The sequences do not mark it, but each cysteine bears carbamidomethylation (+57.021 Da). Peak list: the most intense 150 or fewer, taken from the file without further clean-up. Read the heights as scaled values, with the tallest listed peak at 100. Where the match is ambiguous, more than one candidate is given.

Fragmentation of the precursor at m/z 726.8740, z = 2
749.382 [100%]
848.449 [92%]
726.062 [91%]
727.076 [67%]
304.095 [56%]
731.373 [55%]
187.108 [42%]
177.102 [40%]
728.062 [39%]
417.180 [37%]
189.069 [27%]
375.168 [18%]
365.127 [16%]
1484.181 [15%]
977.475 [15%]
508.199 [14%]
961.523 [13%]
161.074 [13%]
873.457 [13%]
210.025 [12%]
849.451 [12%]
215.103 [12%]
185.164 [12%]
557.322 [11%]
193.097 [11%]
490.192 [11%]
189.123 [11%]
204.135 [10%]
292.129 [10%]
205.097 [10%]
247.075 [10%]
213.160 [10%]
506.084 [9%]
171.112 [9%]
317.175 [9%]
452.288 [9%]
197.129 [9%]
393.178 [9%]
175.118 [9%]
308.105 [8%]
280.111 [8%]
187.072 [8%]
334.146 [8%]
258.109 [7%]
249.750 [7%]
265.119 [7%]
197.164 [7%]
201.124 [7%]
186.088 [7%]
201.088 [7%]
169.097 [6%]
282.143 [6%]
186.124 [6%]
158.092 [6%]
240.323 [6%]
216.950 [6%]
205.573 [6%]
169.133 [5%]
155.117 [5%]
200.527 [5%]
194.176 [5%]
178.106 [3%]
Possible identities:
#1 AGYTDKIVIGMDVA | confident, 99%
Mods: none; Calculated mass: 1451.7330 Da; Precursor mass error: +0.3 ppm; Share of listed intensity explained: 52%; Observed mass: 1451.733 Da; Cleavage: one end was not made by the enzyme; Order not fixed by the main ion series: A1-Y3, K6-I7, G10-D12, V13-A14
Assigned peaks:
189.123 y2
292.129 b3
393.178 b4
508.199 b5
749.382 b7
848.449 b8
961.523 b9
171.112 y2-18
417.180 y4-18
375.168 b4-18
490.192 b5-18
731.373 b7-18
161.074 int(GM-28)
185.164 int(IV-28)
187.108 int(DV-28)
189.069 int(GM)
213.160 int(IV)
215.103 int(DV)
247.075 int(MD)
265.119 int(YT)
304.095 int(GMD)
849.451 b8 13C

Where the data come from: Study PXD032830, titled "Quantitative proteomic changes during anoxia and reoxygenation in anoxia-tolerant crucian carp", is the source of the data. Experimental condition: organism: Carassius carassius. Proteins were cut into peptides with trypsin. These spectra were measured on Q Exactive.